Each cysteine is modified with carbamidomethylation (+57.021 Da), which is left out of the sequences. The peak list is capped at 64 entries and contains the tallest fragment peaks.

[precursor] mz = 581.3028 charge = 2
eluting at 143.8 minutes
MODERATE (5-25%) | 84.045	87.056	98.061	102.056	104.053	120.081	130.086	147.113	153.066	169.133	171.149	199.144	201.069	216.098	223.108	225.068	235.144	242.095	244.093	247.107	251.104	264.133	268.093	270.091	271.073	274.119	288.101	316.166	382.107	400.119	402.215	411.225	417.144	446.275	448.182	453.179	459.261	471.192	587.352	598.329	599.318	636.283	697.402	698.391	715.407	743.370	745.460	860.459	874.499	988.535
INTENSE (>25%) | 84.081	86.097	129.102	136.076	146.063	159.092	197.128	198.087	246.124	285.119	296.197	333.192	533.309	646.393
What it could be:
* (+26)-M(ox)NEVISLWK, probable, 85%
* none of these, outside chance, 15%
Calculated monoisotopic mass: 1160.5900 Da
Precursor error: +0.9 ppm
Share of listed intensity explained: 47%
Bonds covered: 7 of 8
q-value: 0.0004
Protein: Spectrin alpha chain, non-erythrocytic 1 (Sptan1, P16546)
Protein positions: 653-661
Measured neutral mass: 1160.591 Da
Order taken from the database: M1-N2
Identified fragments:
| m/z | ion |
|---|---|
| 147.11 | y1+ |
| 333.19 | y2+ |
| 446.28 | y3+ |
| 533.31 | y4+ |
| 646.39 | y5+ |
| 745.46 | y6+ |
| 874.50 | y7+ |
| 288.10 | b2+ |
| 417.14 | b3+ |
| 129.10 | y1-H2O+ |
| 130.09 | y1-NH3+ |
| 316.17 | y2-NH3+ |
| 270.09 | b2-H2O+ |
| 271.07 | b2-NH3+ |
| 400.12 | b3-NH3+ |
| 146.06 | a1+ |
| 84.05 | imm(E-H2O) |
| 84.08 | imm(K-NH3) |
| 86.10 | imm(L/I) |
| 87.06 | imm(N) |
| 102.06 | imm(E) |
| 104.05 | imm(M) |
| 159.09 | imm(W) |

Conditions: Species: Mus musculus. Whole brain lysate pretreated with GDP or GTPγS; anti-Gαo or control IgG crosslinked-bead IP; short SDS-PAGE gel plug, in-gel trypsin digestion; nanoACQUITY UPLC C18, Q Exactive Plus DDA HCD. Recorded for this sample: material: whole brain lysate immunoprecipitate; treatment: anti-Gαo IP, GDP; dose: 100 µM nucleotide; extract: gel plug in-gel tryptic digest. The digest was prepared with trypsin. Measured on Q Exactive Plus.